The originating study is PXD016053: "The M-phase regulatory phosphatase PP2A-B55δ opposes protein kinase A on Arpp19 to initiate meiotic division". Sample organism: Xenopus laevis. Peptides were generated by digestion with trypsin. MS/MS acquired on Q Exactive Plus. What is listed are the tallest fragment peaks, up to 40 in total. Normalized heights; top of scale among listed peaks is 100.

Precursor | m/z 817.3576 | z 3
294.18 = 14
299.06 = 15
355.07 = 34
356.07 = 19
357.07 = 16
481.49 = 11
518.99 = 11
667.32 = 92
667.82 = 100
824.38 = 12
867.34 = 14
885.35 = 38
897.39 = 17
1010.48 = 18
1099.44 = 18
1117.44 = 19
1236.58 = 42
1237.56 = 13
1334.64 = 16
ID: EVEHTSSDMTPPEINGTDSEFK
Confidence: high
Other contenders: none in contention
Modified residues: none
Chemical formula: C102H156N26O42S
Precursor mass error: -3.3 ppm
Share of listed intensity explained: 72%
Cleavages seen: 6 of 21
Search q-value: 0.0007
Peak identities: 294.18: y2, 667.32: y12++, 667.82: y12++ isotope, 867.34: b8-H2O, 885.35: b8, 897.39: y8, 1010.48: y9, 1099.44: b10-H2O, 1117.44: b10, 1236.58: y11